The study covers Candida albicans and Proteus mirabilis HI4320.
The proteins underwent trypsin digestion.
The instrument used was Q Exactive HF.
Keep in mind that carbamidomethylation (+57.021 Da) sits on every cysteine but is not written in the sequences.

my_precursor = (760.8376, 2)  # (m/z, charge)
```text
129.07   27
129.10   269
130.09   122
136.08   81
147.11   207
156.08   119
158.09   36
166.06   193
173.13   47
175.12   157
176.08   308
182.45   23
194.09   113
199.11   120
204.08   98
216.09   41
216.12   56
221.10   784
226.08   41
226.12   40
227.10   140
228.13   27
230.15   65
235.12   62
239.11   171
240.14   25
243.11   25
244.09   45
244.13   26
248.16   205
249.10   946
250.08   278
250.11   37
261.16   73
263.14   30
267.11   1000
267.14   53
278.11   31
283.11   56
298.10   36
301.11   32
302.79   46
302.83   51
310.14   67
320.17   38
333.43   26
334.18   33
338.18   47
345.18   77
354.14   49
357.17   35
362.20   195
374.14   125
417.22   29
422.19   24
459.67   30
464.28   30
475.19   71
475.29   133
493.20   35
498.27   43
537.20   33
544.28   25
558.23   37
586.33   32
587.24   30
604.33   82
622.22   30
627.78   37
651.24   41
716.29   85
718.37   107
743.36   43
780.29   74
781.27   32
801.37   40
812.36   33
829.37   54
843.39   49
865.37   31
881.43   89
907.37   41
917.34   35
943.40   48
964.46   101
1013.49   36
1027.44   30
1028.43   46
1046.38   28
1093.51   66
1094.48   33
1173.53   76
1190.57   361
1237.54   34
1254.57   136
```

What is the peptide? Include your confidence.
EHPEM[Oxidation]YNELNTK (prob. 99%)

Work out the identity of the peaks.
b2	267.11
b2-H2O	249.10
y10-CH4SO	1190.57
y1-H2O	129.10
y1	147.11
y2	248.16
y3	362.20
a2	239.11
PE internal	227.10
y10	1254.57
y4	475.29
PEM[Oxidation] internal	374.14
y1-NH3	130.09
PE-CO internal	199.11
y6	718.37
y8-CH4SO	964.46
y7	881.43
y5	604.33
imm. Y	136.08
y3-NH3	345.18
PEM[Oxidation]YNE internal	780.29
b4-H2O	475.19
y9-CH4SO	1093.51
y2-H2O	230.15
HP internal	235.12
NE internal	244.09
NE-H2O internal	226.08
y10++	627.78
NEL internal	357.17
b4	493.20
b7	917.34
y10-NH3	1237.54
PEM[Oxidation]Y internal	537.20
YN internal	278.11
b5-H2O	622.22
b8	1046.38
LN internal	228.13

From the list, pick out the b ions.
b2, b4, b7 and b8.

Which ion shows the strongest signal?
m/z 267.11 is due to b2, that is, the first 2 residues (EH), charge 1+.

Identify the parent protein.
Protein RecA (recA, B4EUV6, Proteus mirabilis), residues 312 to 323.

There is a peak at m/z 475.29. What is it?
For m/z 475.29, the assignment is y4: the last 4 residues (LNTK), charge 1+.